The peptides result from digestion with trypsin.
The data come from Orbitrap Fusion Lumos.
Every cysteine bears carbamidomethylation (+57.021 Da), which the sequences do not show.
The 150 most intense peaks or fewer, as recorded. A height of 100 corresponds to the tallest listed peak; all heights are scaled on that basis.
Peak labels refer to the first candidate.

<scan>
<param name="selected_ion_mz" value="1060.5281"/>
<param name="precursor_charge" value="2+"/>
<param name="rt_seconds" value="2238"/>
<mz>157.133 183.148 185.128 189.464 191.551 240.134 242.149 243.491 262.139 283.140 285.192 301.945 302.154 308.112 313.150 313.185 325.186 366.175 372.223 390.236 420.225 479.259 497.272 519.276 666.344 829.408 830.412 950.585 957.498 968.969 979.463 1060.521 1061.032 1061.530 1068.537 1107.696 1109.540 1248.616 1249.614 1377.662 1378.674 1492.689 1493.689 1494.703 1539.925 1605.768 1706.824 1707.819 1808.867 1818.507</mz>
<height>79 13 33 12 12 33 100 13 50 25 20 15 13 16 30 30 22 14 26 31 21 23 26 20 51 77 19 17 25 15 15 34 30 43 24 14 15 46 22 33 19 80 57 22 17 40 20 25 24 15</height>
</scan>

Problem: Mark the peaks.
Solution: {"157.133": "a2+", "185.128": "b2+", "242.149": "b3+", "262.139": "y2+", "285.192": "a4+", "313.185": "b4+", "372.223": "y3-H2O+", "390.236": "y3+", "420.225": "int YQK", "497.272": "b6-H2O+", "519.276": "y4+", "666.344": "y5+", "829.408": "y6+", "830.412": "y6+ isotope", "957.498": "y7+", "1060.521": "p++", "1061.032": "p++ isotope", "1061.530": "p++ 2nd isotope", "1068.537": "y8-NH3+", "1248.616": "y9+", "1249.614": "y9+ isotope", "1377.662": "y10+", "1378.674": "y10+ isotope", "1492.689": "y11+", "1493.689": "y11+ isotope", "1494.703": "y11+ 2nd isotope", "1605.768": "y12+", "1706.824": "y13+", "1707.819": "y13+ isotope"}

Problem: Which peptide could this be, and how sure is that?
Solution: AIGATTLDEYQKYFEKDK
Confidence: secure, 99%